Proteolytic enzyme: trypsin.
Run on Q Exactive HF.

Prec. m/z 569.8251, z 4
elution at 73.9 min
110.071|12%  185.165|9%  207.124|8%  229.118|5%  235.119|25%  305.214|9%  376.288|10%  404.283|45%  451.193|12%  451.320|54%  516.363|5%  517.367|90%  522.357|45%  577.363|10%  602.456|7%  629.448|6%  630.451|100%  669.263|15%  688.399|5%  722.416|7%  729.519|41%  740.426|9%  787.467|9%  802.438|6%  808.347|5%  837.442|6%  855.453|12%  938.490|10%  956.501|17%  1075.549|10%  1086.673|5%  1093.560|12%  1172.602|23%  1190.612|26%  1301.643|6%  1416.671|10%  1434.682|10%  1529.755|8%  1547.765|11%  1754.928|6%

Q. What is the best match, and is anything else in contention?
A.
* [+304.2071]-VLLVIDEPHTDW[+31.9898]AK[+304.2071] [0.90]

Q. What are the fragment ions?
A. 630.451 b3; 517.367 b2; 451.320 y1; 522.357 y2; 404.283 b1; 729.519 b4; 1190.612 y7; 235.119 PH internal; 1172.602 y7-H2O; 956.501 y5; 669.263 PHTDW[+31.9898] internal; 1093.560 y6; 110.071 imm(H); 855.453 y4; 451.193 PHTD internal; 1547.765 y10; 1075.549 y6-H2O; 1434.682 y9; 938.490 y5-H2O; 376.288 a1; 1416.671 y9-H2O; 740.426 y3; 305.214 cleaved tag; 1529.755 y10-H2O; 207.124 PH-CO internal; 602.456 a3; 722.416 y3-H2O; 1301.643 y8-H2O; 837.442 y4-H2O; 1754.928 b12; 229.118 ID internal; 1086.673 b7

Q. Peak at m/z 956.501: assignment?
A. The signal at m/z 956.501 is annotated y5: the last 5 residues (TDWAK), charge 1+.

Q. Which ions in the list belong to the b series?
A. b1, b2, b3, b4, b7 and b12.

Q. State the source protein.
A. Synapsin-1 (Syn1, P09951), residues 115 to 128.

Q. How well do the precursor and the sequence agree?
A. Expected m/z 569.8250; deviation +0.2 ppm.